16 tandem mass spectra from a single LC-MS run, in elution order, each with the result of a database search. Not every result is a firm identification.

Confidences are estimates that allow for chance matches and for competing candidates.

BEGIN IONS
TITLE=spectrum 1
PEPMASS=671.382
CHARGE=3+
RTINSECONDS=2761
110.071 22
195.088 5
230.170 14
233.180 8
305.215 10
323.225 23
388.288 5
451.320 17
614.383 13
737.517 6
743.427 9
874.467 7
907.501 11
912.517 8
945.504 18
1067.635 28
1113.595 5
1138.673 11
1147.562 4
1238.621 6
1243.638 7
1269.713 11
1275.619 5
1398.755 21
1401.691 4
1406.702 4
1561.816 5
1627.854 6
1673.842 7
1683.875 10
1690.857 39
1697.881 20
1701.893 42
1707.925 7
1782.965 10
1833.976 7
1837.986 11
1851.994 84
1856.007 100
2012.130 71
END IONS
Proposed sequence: [+304.2071]-K[+304.2071]QSN[+0.9840]AMEYK[+304.2071]
Certainty: confident, 98%
Fragment matches: [(305.215, "cleaved tag"), (451.320, "y1"), (614.383, "y2"), (737.517, "b1"), (743.427, "y3"), (874.467, "y4"), (945.504, "y5"), (1067.635, "b4"), (1138.673, "b5"), (1147.562, "y7"), (1269.713, "b6"), (1275.619, "y8"), (1398.755, "b7"), (1561.816, "b8"), (2012.130, "p")]

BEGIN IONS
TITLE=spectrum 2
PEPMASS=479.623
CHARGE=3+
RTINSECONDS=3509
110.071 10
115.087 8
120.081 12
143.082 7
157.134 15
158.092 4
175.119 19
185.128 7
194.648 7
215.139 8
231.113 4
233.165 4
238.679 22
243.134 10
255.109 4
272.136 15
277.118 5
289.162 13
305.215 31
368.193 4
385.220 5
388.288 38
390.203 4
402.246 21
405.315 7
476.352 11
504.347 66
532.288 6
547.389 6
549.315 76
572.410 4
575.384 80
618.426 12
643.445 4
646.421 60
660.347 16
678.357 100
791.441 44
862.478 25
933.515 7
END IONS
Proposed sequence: K[+304.2071]AAALEFLNR
Certainty: probable, 95%
Fragment matches: [(115.087, "int. AA-CO"), (120.081, "imm F"), (143.082, "int. AA"), (157.134, "int. AL-CO"), (158.092, "y1-NH3"), (175.119, "y1"), (185.128, "int. AL"), (215.139, "int. LE-CO"), (243.134, "int. LE"), (272.136, "y2-NH3"), (277.118, "int. EF"), (289.162, "y2"), (305.215, "cleaved tag"), (385.220, "y3-NH3"), (390.203, "int. LEF"), (402.246, "y3"), (405.315, "a1"), (476.352, "a2"), (504.347, "b2"), (532.288, "y4-NH3"), (547.389, "a3"), (549.315, "y4"), (575.384, "b3"), (618.426, "a4"), (646.421, "b4"), (660.347, "y5-H2O"), (678.357, "y5"), (791.441, "y6"), (862.478, "y7"), (933.515, "y8")]

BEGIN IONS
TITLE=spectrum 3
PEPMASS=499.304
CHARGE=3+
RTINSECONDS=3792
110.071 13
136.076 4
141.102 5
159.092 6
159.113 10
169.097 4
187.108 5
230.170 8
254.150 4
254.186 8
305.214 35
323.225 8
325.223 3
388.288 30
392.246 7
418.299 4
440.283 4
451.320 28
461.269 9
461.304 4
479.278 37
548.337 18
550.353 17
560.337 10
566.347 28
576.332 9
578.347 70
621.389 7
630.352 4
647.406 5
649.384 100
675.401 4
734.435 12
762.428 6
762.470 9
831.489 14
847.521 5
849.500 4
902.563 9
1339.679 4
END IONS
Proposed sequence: [+304.2071]-SSVALSVD[-18.0106]K[+304.2071]
Certainty: likely, 75%
Fragment matches: [(159.113, "int. SV-CO"), (169.097, "int. SV-H2O"), (187.108, "int. SV"), (305.214, "cleaved tag"), (392.246, "b1"), (451.320, "y1"), (461.269, "b2-H2O"), (479.278, "b2"), (548.337, "y2"), (550.353, "a3"), (560.337, "b3-H2O"), (578.347, "b3"), (621.389, "a4"), (647.406, "y3"), (649.384, "b4"), (734.435, "y4"), (762.470, "b5"), (831.489, "b6-H2O"), (847.521, "y5"), (849.500, "b6")]

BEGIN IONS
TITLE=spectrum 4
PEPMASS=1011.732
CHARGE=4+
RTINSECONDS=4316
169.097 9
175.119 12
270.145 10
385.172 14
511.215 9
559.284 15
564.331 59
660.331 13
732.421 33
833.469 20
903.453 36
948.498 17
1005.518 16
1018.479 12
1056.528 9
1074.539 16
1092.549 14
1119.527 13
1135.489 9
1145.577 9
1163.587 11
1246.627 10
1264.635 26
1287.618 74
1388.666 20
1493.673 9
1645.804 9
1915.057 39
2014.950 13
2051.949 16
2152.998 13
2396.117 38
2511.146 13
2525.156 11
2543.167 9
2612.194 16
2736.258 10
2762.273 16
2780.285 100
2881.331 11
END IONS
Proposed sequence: [+304.2071]-SATPATDGSATPATDGSVTPATDGSITPATDGSVTPATDR plus a sodium ion in place of a proton (+21.982 Da), site not determined
Certainty: probable, 90%
Fragment matches: [(169.097, "int. PA"), (175.119, "y1"), (270.145, "int. ATP"), (385.172, "int. PATD"), (559.284, "y5"), (564.331, "b3"), (660.331, "y6"), (732.421, "b5"), (833.469, "b6"), (903.453, "y9"), (948.498, "b7"), (1005.518, "b8"), (1018.479, "y10"), (1074.539, "b9-H2O"), (1092.549, "b9"), (1119.527, "y11"), (1145.577, "b10-H2O"), (1163.587, "b10"), (1246.627, "b11-H2O"), (1264.635, "b11"), (1287.618, "y13"), (1388.666, "y14"), (1645.804, "y17"), (2051.949, "y21"), (2152.998, "y22"), (2396.117, "y25"), (2511.146, "y26"), (2525.156, "b25-H2O"), (2543.167, "b25"), (2612.194, "y27"), (2762.273, "y29-H2O"), (2780.285, "y29"), (2881.331, "y30")]

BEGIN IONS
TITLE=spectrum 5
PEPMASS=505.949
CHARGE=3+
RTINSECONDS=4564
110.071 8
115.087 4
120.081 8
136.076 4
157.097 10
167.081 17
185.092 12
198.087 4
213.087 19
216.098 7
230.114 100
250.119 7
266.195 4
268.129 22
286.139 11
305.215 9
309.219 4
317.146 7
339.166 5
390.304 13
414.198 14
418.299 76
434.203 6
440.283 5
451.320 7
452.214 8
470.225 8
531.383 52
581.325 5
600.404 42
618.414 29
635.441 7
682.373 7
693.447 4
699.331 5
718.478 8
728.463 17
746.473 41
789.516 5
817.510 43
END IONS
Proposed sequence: [+304.2071]-ILSQAPSTPSPN
Certainty: confident, 99%
Fragment matches: [(157.097, "int. PS-CO"), (167.081, "int. PS-H2O"), (185.092, "int. PS"), (198.087, "int. SQ-H2O"), (213.087, "y2-NH3"), (216.098, "int. SQ"), (230.114, "y2"), (268.129, "int. PST-H2O"), (286.139, "int. PST"), (305.215, "cleaved tag"), (317.146, "y3"), (390.304, "a1"), (414.198, "y4"), (418.299, "b1"), (470.225, "int. PSTPS"), (531.383, "b2"), (600.404, "b3-H2O"), (618.414, "b3"), (699.331, "y7"), (718.478, "a4"), (728.463, "b4-H2O"), (746.473, "b4"), (789.516, "a5"), (817.510, "b5")]

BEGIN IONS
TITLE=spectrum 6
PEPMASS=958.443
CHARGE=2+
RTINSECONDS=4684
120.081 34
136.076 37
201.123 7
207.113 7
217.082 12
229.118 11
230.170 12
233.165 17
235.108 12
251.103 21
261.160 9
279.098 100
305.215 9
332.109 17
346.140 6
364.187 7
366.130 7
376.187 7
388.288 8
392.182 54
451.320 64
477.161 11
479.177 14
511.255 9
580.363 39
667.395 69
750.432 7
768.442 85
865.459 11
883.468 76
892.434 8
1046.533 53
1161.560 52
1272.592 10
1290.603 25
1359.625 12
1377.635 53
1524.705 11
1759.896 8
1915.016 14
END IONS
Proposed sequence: YDLFSEDYDTSEK[+304.2071]
Certainty: confident, 99%
Fragment matches: [(120.081, "imm F"), (136.076, "imm Y"), (201.123, "int. DL-CO"), (207.113, "int. FS-CO"), (217.082, "int. SE"), (229.118, "int. DL"), (233.165, "int. LF-CO"), (235.108, "int. FS"), (251.103, "a2"), (261.160, "int. LF"), (279.098, "b2"), (305.215, "cleaved tag"), (332.109, "int. SED"), (364.187, "a3"), (376.187, "int. DLF"), (392.182, "b3"), (451.320, "y1"), (479.177, "int. FSED"), (580.363, "y2"), (667.395, "y3"), (750.432, "y4-H2O"), (768.442, "y4"), (865.459, "y5-H2O"), (883.468, "y5"), (1046.533, "y6"), (1161.560, "y7"), (1272.592, "y8-H2O"), (1290.603, "y8"), (1359.625, "y9-H2O"), (1377.635, "y9"), (1524.705, "y10")]

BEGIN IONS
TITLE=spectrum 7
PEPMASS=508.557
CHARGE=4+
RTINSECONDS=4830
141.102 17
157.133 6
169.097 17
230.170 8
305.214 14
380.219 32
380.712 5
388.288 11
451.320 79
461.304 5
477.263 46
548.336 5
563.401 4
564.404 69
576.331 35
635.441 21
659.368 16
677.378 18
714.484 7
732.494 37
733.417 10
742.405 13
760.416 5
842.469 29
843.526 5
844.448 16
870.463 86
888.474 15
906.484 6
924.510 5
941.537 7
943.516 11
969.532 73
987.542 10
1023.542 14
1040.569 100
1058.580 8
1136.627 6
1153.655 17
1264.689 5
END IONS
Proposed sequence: [+304.2071]-GDVTT[-18.0106]QVALQPALK[+304.2071]
Certainty: probable, 85%
Fragment matches: [(141.102, "int. PA-CO"), (169.097, "int. PA"), (305.214, "cleaved tag"), (451.320, "y1"), (477.263, "b2"), (548.336, "a3"), (564.404, "y2"), (576.331, "b3"), (635.441, "y3"), (659.368, "b4-H2O"), (677.378, "b4"), (714.484, "y4-H2O"), (732.494, "y4"), (742.405, "b5-H2O"), (760.416, "b5"), (843.526, "y5-NH3"), (870.463, "b6-H2O"), (888.474, "b6"), (969.532, "b7-H2O"), (987.542, "b7"), (1040.569, "b8-H2O"), (1058.580, "b8"), (1153.655, "b9-H2O")]

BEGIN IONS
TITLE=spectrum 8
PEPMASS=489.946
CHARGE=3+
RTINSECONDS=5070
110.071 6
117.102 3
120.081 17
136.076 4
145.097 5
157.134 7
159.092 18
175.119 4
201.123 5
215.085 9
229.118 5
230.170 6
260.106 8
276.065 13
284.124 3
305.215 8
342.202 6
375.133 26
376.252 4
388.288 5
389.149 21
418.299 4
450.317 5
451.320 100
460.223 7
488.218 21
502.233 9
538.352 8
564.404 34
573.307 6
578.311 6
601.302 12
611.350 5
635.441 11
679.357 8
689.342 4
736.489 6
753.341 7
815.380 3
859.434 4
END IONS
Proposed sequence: VC[+57.0215]DLIMTAIK[+304.2071]
Certainty: confident, 99%
Fragment matches: [(201.123, "int. DL-CO"), (229.118, "int. DL"), (260.106, "b2"), (276.065, "int. C[+57.0215]D"), (305.215, "cleaved tag"), (342.202, "int. DLI"), (375.133, "b3"), (389.149, "int. C[+57.0215]DL"), (451.320, "y1"), (460.223, "a4"), (488.218, "b4"), (502.233, "int. C[+57.0215]DLI"), (538.352, "y7-H2O²⁺"), (564.404, "y2"), (573.307, "a5"), (601.302, "b5"), (635.441, "y3"), (736.489, "y4"), (815.380, "b7-H2O")]

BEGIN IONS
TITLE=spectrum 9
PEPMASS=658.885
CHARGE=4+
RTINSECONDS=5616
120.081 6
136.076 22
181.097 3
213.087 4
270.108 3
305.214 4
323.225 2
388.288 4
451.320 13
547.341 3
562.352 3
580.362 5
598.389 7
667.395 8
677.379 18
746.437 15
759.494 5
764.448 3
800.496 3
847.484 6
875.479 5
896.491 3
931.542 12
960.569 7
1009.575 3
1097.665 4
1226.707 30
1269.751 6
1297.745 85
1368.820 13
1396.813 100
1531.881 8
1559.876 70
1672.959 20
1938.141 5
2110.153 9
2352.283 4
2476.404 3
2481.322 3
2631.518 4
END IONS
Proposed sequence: [+304.2071]-REPLPSLEAVYLIT[-18.0106]PSEK[+304.2071]
Certainty: probable, 85%
Fragment matches: [(136.076, "imm Y"), (181.097, "int. T[-18.0106]P"), (305.214, "cleaved tag"), (451.320, "y1"), (562.352, "y2-H2O"), (580.362, "y2"), (667.395, "y3"), (746.437, "y4-H2O"), (764.448, "y4"), (800.496, "b4"), (847.484, "y5"), (960.569, "y6"), (1097.665, "b7"), (1226.707, "b8"), (1269.751, "a9"), (1297.745, "b9"), (1368.820, "a10"), (1396.813, "b10"), (1531.881, "a11"), (1559.876, "b11"), (1672.959, "b12")]

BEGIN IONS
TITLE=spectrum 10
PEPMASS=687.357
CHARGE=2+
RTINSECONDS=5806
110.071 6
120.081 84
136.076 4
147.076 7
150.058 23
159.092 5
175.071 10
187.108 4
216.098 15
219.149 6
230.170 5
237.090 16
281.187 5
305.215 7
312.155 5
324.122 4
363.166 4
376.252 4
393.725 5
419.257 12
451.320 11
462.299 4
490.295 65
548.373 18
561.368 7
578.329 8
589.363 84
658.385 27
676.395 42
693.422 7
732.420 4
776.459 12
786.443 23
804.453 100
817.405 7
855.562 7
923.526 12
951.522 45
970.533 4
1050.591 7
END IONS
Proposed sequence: [+304.2071]-NAVSQFVSSM
Certainty: confident, 99%
Fragment matches: [(120.081, "imm F"), (147.076, "int. SS-CO"), (150.058, "y1"), (175.071, "int. SS"), (187.108, "int. VS"), (216.098, "int. SQ"), (237.090, "y2"), (305.215, "cleaved tag"), (324.122, "y3"), (363.166, "int. SQF"), (419.257, "b1"), (462.299, "a2"), (490.295, "b2"), (561.368, "a3"), (589.363, "b3"), (658.385, "b4-H2O"), (676.395, "b4"), (776.459, "a5"), (786.443, "b5-H2O"), (804.453, "b5"), (923.526, "a6"), (951.522, "b6"), (1050.591, "b7")]

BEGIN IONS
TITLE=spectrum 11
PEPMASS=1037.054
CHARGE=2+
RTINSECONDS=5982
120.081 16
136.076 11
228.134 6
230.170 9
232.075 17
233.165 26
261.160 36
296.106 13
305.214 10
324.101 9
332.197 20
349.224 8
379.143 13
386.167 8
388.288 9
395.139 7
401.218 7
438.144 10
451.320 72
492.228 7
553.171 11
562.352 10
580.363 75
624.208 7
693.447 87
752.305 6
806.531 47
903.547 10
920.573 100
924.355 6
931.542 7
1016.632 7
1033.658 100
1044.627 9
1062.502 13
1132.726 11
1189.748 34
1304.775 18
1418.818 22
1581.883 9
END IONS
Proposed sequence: LFAC[+57.0215]YNDGVINLLEK[+304.2071]
Certainty: confident, 99%
Fragment matches: [(120.081, "imm F"), (136.076, "imm Y"), (228.134, "int. IN"), (232.075, "int. AC[+57.0215]"), (233.165, "a2"), (261.160, "b2"), (296.106, "int. C[+57.0215]Y-CO"), (305.214, "cleaved tag"), (324.101, "int. C[+57.0215]Y"), (332.197, "b3"), (379.143, "int. FAC[+57.0215]"), (386.167, "int. NDGV"), (395.139, "int. AC[+57.0215]Y"), (438.144, "int. C[+57.0215]YN"), (451.320, "y1"), (492.228, "b4"), (553.171, "int. C[+57.0215]YND"), (562.352, "y2-H2O"), (580.363, "y2"), (693.447, "y3"), (752.305, "b6-NH3"), (806.531, "y4"), (903.547, "y5-NH3"), (920.573, "y5"), (924.355, "b8-NH3"), (1016.632, "y6-NH3"), (1033.658, "y6"), (1132.726, "y7"), (1189.748, "y8"), (1304.775, "y9"), (1418.818, "y10"), (1581.883, "y11")]

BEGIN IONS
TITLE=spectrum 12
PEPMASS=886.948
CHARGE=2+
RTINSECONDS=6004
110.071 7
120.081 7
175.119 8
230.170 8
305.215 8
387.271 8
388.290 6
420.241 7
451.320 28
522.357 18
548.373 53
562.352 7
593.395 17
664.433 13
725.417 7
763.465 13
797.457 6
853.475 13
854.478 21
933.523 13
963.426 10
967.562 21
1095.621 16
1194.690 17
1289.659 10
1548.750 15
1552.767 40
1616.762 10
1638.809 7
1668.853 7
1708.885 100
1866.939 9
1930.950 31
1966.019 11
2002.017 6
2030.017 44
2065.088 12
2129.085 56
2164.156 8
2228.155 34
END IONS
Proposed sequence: unknown

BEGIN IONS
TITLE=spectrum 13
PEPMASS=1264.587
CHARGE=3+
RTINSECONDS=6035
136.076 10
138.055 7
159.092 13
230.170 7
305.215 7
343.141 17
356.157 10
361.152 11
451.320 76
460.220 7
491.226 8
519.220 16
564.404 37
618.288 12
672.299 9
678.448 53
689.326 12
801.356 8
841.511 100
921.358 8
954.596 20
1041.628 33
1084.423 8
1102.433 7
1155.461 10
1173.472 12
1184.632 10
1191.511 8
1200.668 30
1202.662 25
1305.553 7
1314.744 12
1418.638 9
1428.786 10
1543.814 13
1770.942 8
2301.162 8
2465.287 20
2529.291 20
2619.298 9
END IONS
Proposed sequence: SSWVM[+15.9949]TC[+57.0215]AYAPSGNYVAC[+57.0215]GGLDNIC[+57.0215]SIYNLK[+304.2071]
Certainty: probable, 90%
Fragment matches: [(136.076, "imm Y"), (159.092, "imm W"), (305.215, "cleaved tag"), (343.141, "b3-H2O"), (356.157, "int. PSGN"), (361.152, "b3"), (451.320, "y1"), (460.220, "b4"), (519.220, "int. PSGNY"), (564.404, "y2"), (618.288, "int. PSGNYV"), (678.448, "y3"), (841.511, "y4"), (921.358, "b8-H2O"), (954.596, "y5"), (1041.628, "y6"), (1084.423, "b9-H2O"), (1102.433, "b9"), (1155.461, "b10-H2O"), (1173.472, "b10"), (1184.632, "y7-NH3"), (1314.744, "y8"), (1428.786, "y9"), (1543.814, "y10"), (1770.942, "y13"), (2619.298, "y21")]

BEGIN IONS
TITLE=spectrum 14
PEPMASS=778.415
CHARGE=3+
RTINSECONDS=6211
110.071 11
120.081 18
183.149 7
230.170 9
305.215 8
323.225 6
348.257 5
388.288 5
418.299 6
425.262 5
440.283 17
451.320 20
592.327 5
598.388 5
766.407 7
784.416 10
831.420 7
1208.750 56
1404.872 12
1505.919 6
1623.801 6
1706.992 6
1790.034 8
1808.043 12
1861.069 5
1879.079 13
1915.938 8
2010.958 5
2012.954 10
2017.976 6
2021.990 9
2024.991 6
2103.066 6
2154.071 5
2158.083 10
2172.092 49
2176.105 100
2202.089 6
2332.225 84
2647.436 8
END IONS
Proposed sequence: unassigned

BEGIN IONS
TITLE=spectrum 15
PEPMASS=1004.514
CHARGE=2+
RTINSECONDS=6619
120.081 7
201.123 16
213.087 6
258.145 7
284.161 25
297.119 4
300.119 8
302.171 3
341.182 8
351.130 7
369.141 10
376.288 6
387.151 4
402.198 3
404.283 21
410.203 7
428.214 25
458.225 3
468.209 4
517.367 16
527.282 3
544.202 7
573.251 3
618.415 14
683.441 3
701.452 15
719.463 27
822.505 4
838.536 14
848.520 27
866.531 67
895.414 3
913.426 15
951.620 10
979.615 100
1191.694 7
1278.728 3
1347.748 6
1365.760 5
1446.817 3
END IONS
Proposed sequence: [+304.2071]-VLTTFLPDSSVSGTS[+79.9663]L
Certainty: likely, 80%
Other candidates: [+304.2071]-VLTTFLPDSSVS[+79.9663]GTSL [unlikely, 10%]
Fragment matches (first sequence): [(120.081, "imm F"), (201.123, "y2-H3PO4"), (213.087, "int. PD"), (300.119, "int. PDS"), (302.171, "y3-H3PO4"), (376.288, "a1"), (387.151, "int. PDSS"), (404.283, "b1"), (517.367, "b2"), (544.202, "y5"), (573.251, "int. PDSSVS"), (618.415, "b3"), (701.452, "b4-H2O"), (719.463, "b4"), (838.536, "a5"), (848.520, "b5-H2O"), (866.531, "b5"), (951.620, "a6"), (979.615, "b6"), (1191.694, "b8"), (1278.728, "b9"), (1347.748, "b10-H2O"), (1365.760, "b10"), (1446.817, "b11-H2O")]

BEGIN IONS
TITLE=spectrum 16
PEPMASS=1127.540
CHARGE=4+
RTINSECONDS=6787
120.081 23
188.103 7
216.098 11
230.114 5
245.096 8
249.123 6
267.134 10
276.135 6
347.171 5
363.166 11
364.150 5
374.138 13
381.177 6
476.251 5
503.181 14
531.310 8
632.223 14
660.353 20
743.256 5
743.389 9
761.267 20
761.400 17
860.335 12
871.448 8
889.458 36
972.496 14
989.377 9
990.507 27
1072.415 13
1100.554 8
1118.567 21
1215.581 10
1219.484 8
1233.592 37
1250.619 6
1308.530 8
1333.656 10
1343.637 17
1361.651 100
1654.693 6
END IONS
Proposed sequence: [+304.2071]-PEETQTQDQPMEEEEVETFAFQAEIAQLM[+15.9949]SLIINTF
Certainty: possible, 45%
Other candidates: [+304.2071]-PEETQTQDQPM[+15.9949]EEEEVETFAFQAEIAQLMSLIINTF [possible, 40%]
Fragment matches (first sequence): [(120.081, "imm F"), (188.103, "int. NT-CO"), (216.098, "int. NT"), (230.114, "int. TQ"), (249.123, "y2-H2O"), (267.134, "y2"), (276.135, "int. FQ"), (347.171, "int. AFQ"), (363.166, "y3-H2O"), (364.150, "y3-NH3"), (381.177, "y3"), (476.251, "y4-H2O"), (531.310, "b2"), (660.353, "b3"), (743.389, "b4-H2O"), (761.400, "b4"), (871.448, "b5-H2O"), (889.458, "b5"), (972.496, "b6-H2O"), (990.507, "b6"), (1100.554, "b7-H2O"), (1118.567, "b7"), (1215.581, "b8-H2O"), (1233.592, "b8"), (1333.656, "a9"), (1343.637, "b9-H2O"), (1361.651, "b9")]

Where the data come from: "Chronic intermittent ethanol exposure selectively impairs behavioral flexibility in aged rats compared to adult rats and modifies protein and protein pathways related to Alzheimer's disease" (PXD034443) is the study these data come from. Sample organism: Rattus norvegicus. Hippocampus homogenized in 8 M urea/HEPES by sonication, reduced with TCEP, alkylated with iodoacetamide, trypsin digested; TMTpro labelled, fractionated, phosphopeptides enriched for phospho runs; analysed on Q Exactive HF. Conditions of this sample: material: hippocampus; time: young adult (8 weeks old at start); tmt mix: ethanol gavage and water gavage rats; fraction: 6. The digest was prepared with trypsin. For these measurements the instrument was Q Exactive HF.